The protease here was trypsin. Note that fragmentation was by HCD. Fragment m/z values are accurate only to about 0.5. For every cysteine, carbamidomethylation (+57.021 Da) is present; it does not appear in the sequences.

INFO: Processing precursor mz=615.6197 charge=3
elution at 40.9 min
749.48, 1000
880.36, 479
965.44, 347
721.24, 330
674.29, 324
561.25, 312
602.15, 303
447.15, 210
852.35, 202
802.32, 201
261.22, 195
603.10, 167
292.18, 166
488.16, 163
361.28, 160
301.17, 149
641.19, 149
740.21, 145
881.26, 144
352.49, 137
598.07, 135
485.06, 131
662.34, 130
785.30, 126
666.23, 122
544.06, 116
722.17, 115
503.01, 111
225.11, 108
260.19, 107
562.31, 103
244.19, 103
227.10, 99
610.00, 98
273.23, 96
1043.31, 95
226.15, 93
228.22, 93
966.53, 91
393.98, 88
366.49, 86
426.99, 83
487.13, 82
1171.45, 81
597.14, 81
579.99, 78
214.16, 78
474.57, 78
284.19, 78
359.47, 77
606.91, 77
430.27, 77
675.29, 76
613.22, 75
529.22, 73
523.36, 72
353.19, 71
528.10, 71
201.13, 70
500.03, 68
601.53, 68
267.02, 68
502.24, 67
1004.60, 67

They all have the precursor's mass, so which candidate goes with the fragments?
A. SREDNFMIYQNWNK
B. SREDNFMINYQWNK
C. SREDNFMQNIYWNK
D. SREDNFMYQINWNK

D, namely SREDNFMYQINWNK.

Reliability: 99%
What each peak is: 227.10 = b2-NH3, 244.19 = b2, 261.22 = y2, 447.15 = y3, 488.16 = b4, 561.25 = y4, 562.31 = y4 isotope, 602.15 = b5, 613.22 = y9-H2O++, 674.29 = y5, 675.29 = y5 isotope, 721.24 = a6, 802.32 = y6, 880.36 = b7, 881.26 = b7 isotope, 965.44 = y7, 966.53 = y7 isotope, 1043.31 = b8, 1171.45 = b9